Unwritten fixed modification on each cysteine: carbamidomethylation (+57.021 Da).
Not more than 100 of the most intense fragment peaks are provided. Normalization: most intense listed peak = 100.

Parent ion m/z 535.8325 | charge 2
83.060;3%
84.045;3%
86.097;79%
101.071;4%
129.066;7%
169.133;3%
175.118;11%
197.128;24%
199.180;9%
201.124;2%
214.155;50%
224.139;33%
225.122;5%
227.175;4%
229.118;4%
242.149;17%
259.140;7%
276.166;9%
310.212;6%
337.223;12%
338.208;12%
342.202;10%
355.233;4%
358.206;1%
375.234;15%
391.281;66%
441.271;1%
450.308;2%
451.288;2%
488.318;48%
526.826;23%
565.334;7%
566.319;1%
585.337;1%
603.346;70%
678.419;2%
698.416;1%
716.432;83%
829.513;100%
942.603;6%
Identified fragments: y7 (829.513) | y6 (716.432) | Imm-L/I (86.097) | y5 (603.346) | a2 (214.155) | y4 (488.318) | b2-H2O (224.139) | precursor-H2O 2+ (526.826) | b2 (242.149) | y3 (375.234) | b3-NH3 (338.208) | b3-H2O (337.223) | y1 (175.118) | internal-ILD (342.202) | y2 (276.166) | internal-II-CO (199.180) | b5-H2O (565.334) | y2-NH3 (259.140) | y8 (942.603) | b2-NH3 (225.122) | a1 (101.071) | internal-II (227.175) | internal-LD (229.118) | b3 (355.233) | Imm-Q-NH3 (84.045) | internal-VT (201.124) | b4-NH3 (451.288) | b4-H2O (450.308) | b6-H2O (678.419) | internal-LDLV (441.271) | y3-NH3 (358.206) | y6-H2O (698.416) | b5-NH3 (566.319) | y5-H2O (585.337)
Candidates, best first:
1. QIILDLVTR	99%
Mass error: +0.8 ppm
Explained intensity: 85%
Protein match: alpha-glucosidase (SMACR_08406, A0A8S8ZKS2)
Order taken from the database: none

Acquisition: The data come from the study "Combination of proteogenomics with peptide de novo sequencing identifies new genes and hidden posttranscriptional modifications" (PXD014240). This sample is of Sordaria macrospora origin. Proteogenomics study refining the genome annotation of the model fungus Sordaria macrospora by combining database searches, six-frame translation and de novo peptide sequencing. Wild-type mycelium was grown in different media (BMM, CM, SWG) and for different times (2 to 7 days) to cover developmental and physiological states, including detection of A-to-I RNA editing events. Experimental condition: strain: R19027 (wild type); genotype: wild type; genome: PRJNA391581; material: mycelium; time: 7 days; medium: BMM liquid medium; method: trypsin digestion, pH 8. Enzymatic digestion was performed using trypsin.